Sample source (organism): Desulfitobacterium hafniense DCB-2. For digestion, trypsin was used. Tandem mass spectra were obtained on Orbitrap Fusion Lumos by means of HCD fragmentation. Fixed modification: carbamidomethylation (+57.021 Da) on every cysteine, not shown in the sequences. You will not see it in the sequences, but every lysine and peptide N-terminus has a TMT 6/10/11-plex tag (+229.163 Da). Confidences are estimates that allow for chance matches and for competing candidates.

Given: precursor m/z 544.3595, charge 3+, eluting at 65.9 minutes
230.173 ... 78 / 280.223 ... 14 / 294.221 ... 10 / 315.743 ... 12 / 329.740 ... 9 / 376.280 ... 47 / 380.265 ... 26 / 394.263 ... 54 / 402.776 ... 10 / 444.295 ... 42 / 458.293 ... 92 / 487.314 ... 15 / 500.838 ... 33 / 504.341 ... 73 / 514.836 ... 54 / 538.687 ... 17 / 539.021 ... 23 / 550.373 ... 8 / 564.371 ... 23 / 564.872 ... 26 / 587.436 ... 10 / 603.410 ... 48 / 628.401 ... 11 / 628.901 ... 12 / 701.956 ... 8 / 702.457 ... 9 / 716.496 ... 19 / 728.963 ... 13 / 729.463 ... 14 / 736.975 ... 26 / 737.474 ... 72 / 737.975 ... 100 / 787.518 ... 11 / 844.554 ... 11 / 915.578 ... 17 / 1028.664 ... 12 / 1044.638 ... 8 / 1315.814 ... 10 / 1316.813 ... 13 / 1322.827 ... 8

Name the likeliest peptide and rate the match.
KAEQLVQK (high, 99%)

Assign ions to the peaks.
- 458.293: b(4)^2
- 230.173: cleaved tag
- 504.341: y(2)
- 394.263: b(3)^2
- 514.836: b(5)^2
- 603.410: y(3)
- 376.280: y(1)
- 564.872: b(6)^2+i
- 539.021: precursor-NH3^3+i
- 564.371: b(6)^2
- 716.496: y(4)
- 915.578: b(4)
- 538.687: precursor-NH3^3
- 487.314: y(2)-NH3
- 628.901: b(7)^2+i
- 1028.664: b(5)
- 787.518: b(3)
- 844.554: y(5)
- 628.401: b(7)^2
- 294.221: b(1)^2
- 587.436: b(1)
- 329.740: b(2)^2
- 1044.638: y(7)

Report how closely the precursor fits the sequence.
theoretical_mz=544.3535; error=+11.0 ppm.

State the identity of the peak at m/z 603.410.
The peak at m/z 603.410 belongs to y(3), i.e. the last 3 residues (VQK), charge 1+.